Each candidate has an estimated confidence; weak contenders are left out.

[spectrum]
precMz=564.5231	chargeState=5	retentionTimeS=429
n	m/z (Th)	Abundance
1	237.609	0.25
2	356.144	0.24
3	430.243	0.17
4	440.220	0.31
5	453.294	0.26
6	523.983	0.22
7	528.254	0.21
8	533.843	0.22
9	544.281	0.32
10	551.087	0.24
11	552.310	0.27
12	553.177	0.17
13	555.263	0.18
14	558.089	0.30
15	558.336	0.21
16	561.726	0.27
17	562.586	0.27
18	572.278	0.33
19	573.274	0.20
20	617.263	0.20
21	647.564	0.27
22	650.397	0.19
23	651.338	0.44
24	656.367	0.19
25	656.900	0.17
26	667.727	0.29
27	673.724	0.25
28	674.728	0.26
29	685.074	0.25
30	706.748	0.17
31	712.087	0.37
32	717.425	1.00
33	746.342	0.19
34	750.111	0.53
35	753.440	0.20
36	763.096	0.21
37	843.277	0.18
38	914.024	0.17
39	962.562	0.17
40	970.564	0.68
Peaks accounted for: 656.900 = y11^2, 523.983 = y13^3 +EK, 914.024 = y15^2 +QE, 970.564 = y16^2 +I, 685.074 = y17^3 +I, 717.425 = y18^3 +P, 572.278 = b5, 440.220 = b4-H2O, 544.281 = a5
Likeliest peptide: REATNPPIIQEEKPKKKKKAQEDL 90%
Modified residues: none | Calculated mass: 2817.5712 Da | Cleavages seen: 7 of 23 | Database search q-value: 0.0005 | Protein match: Protein disulfide-isomerase A3 (Pdia3, P27773) | Measured neutral mass: 2817.579 Da | Order not shown by the fragments: R1-N5, Q10-E11, E12-K13, P14-L24

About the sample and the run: Source organism: Mus musculus. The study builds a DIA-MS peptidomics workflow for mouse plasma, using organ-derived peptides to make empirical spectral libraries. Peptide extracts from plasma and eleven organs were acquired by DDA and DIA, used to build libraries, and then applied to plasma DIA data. Conditions of this sample: material: liver; extract: endogenous peptide extract. Undigested sample; no protease applied. Mass spectrometer: timsTOF HT.